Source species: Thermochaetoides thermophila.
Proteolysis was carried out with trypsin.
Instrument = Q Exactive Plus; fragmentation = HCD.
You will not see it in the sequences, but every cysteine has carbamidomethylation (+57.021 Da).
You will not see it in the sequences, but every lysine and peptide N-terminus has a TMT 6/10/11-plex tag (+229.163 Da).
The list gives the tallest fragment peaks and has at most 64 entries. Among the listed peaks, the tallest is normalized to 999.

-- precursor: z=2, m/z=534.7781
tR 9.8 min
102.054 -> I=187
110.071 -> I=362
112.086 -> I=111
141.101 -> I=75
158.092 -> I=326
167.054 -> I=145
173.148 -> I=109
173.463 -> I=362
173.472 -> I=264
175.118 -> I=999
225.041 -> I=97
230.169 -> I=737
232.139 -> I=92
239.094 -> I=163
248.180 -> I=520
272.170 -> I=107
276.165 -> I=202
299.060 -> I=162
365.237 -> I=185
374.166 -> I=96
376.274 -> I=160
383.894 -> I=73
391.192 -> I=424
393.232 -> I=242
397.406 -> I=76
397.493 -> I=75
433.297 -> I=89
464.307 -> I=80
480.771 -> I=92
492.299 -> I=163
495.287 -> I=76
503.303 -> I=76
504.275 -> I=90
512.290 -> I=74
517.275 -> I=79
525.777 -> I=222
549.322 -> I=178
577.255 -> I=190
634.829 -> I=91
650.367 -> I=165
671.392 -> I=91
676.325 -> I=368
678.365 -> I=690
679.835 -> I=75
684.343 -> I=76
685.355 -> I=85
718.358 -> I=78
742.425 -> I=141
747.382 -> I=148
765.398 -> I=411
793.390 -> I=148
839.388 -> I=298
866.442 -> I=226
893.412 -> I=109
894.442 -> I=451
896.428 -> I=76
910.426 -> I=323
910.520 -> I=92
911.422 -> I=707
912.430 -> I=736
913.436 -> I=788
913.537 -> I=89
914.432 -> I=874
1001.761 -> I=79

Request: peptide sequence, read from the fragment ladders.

At charge 2+, a precursor m/z of 534.7781 gives a neutral mass of 1067.542 Da.

y ladder from the C-terminus, baseline water + proton = 19.018:
y1 175.118: +156.100 = R
y3 391.192: +216.074 = maybe D + T, or E + S; order not shown
y ion 577.255: +186.063 = maybe W, or A + D, or E + G; order not shown
y ion 676.325: +99.070 = V
From the last y ion to the intact peptide (MH+): 392.22 = Y with the terminal +229.16

b ladder, read from the N-terminal end, beginning with a proton (1.007):
b1 393.232: +392.225 = Y with the terminal +229.16
b2 492.299: +99.067 = V
b3 549.322: +57.023 = G
b4 678.365: +129.043 = E
b5 765.398: +87.033 = S
b6 894.442: +129.044 = E
The gap from the last b ion to the whole peptide (MH+, less water) is 156.10, which corresponds to R

Sequence matched: YVGESER (theoretical mass 1067.545 Da).

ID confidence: near certain
Peak annotations: 175.118 = y1 | 391.192 = y3 | 577.255 = y5 | 676.325 = y6 | 393.232 = b1 | 492.299 = b2 | 549.322 = b3 | 678.365 = b4 | 765.398 = b5 | 894.442 = b6 | 158.092 = y1-NH3 | 374.166 = y3-NH3 | 747.382 = b5-H2O | 365.237 = a1 | 464.307 = a2 | 650.367 = a4 | 866.442 = a6 | 525.777 = precursor-H2O 2+ | 102.054 = imm. E | 112.086 = imm. R-NH3 | 230.169 = cleaved tag